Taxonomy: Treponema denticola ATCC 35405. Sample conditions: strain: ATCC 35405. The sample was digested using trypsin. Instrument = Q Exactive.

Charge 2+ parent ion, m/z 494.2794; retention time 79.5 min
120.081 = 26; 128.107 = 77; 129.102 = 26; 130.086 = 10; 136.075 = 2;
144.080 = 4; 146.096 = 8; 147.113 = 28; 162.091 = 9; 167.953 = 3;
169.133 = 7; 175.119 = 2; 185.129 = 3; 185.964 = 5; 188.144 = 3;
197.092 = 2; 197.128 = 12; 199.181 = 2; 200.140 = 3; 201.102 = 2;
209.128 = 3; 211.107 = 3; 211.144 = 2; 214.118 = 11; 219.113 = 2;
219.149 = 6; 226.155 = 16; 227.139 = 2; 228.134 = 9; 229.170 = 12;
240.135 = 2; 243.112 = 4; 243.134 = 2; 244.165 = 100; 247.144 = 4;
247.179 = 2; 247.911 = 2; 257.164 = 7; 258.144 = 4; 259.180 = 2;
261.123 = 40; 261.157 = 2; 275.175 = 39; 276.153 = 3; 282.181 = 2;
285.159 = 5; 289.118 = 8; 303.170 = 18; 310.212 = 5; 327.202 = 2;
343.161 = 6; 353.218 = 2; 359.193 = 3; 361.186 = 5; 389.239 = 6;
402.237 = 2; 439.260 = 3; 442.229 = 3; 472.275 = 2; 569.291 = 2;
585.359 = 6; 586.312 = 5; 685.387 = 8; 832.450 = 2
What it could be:
  (ac)-LFVNLDPK (confidence 90%)
Monoisotopic mass: 986.5437 Da
Mass error: +0.6 ppm
Cleavages seen: 7 of 7
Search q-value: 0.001
Source protein: Alpha-2-macroglobulin family protein (TDE_2137, Q73KT0)
Residues: 704-711
Organism: Treponema denticola
Observed mass: 986.544 Da
Order not shown by the fragments: none
Marked peaks: 147.113 y1 +K, 244.165 y2 +P, 359.193 y3 +D, 472.275 y4 +L, 586.312 y5 +N, 685.387 y6 +V, 832.450 y7 +F, 303.170 b2 +(ac)-LF, 402.237 b3 +V, 129.102 y1-H2O, 130.086 y1-NH3, 226.155 y2-H2O, 227.139 y2-NH3, 569.291 y5-NH3, 285.159 b2-H2O, 128.107 a1, 275.175 a2, 200.140 internal NL-CO, 214.118 internal VN, 219.149 internal FV-CO, 228.134 internal NL, 247.144 internal FV, 327.202 internal VNL, 343.161 internal NLD, 361.186 internal FVN, 442.229 internal VNLD, 120.081 imm F